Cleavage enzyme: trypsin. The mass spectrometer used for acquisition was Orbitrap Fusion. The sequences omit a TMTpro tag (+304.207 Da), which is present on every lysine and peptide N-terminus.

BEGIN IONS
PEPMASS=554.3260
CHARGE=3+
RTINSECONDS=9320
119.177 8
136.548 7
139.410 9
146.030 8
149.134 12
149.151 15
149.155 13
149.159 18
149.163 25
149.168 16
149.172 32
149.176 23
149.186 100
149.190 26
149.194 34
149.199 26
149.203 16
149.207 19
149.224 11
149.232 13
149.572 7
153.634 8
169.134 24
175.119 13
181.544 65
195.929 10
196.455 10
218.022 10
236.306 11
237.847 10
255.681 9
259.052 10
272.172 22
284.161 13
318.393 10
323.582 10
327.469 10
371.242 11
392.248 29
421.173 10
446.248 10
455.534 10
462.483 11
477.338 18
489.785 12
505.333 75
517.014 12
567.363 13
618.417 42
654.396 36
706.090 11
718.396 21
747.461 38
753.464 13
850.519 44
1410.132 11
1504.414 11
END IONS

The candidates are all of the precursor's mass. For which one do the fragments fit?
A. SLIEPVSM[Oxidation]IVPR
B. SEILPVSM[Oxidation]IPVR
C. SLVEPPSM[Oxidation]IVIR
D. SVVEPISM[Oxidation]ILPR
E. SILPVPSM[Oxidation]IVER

Answer: A
Matching b and y ions: 8 for A, 5 for B, 3 for C, 3 for D and 4 for E.

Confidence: secure, 99%
Ion assignments: 505.33 (b2); 850.52 (y8-64); 618.42 (b3); 747.46 (b4); 654.40 (y6-64); 392.25 (b1); 272.17 (y2); 718.40 (y6); 477.34 (a2); 284.16 (PVS internal); 175.12 (y1); 753.46 (y7-64); 567.36 (y5-64); 371.24 (y3)